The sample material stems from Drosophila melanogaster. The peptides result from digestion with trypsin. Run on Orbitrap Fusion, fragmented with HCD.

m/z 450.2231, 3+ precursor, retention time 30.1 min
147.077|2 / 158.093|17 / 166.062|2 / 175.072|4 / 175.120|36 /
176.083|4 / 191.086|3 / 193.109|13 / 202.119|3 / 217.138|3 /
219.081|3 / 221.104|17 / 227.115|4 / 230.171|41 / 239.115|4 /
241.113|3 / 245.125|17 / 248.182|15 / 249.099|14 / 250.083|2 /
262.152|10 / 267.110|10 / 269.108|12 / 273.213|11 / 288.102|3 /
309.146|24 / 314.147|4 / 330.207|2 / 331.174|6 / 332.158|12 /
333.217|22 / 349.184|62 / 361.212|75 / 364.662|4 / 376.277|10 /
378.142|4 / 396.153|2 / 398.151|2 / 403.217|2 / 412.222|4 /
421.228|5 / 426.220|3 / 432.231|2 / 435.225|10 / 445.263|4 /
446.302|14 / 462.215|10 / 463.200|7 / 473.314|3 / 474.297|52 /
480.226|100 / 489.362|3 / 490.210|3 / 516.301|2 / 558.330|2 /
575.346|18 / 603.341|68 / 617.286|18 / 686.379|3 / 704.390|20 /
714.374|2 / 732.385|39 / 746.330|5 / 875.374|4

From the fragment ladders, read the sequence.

The precursor appears at m/z 450.2231 with charge 3+; its neutral mass is 1347.647 Da.

y series read C-terminus first; origin at water plus a proton (19.018):
y1 175.120: +156.102 = R
y2 262.152: +87.032 = S
y3 349.184: +87.032 = S
y4 480.226: +131.042 = M
y5 617.286: +137.060 = H
y6 746.330: +129.044 = E
y7 875.374: +129.044 = E
Last y ion to whole peptide (MH+): 473.28 = tentatively F + P, or L/I + M, after taking off the terminal +229.16, order unknown

In the b series, reading runs from the N-terminus and begins at a proton (1.007):
b1 361.212: +360.205 = M with the terminal +229.16
b2 474.297: +113.085 = L/I
b3 603.341: +129.044 = E
b4 732.385: +129.044 = E

The matching sequence is [TMT6plex]-MIEEHMSSR, which has a calculated mass of 1347.648 Da. The ladders do not distinguish L from I.

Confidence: 0.99
Fragment matches: y1+ = 175.120; y2+ = 262.152; y3+ = 349.184; y4+ = 480.226; y5+ = 617.286; y5++ = 309.146; y6+ = 746.330; y7+ = 875.374; b1+ = 361.212; b2+ = 474.297; b3+ = 603.341; b4+ = 732.385; b5++ = 435.225; y1-NH3+ = 158.093; y2-NH3+ = 245.125; y3-H2O+ = 331.174; y3-NH3+ = 332.158; y4-H2O+ = 462.215; y4-NH3+ = 463.200; y6-H2O++ = 364.662; b4-H2O+ = 714.374; b5-H2O++ = 426.220; a1+ = 333.217; a2+ = 446.302; a3+ = 575.346; a4+ = 704.390; int SS-CO = 147.077; int SS = 175.072; int MS-CO = 191.086; int MS = 219.081; int EH-CO = 239.115; int HM-CO = 241.113; int EH-H2O = 249.099; int EH = 267.110; int HM = 269.108; int EEH-H2O = 378.142; int EEH = 396.153; int EHM = 398.151; tag ion = 230.171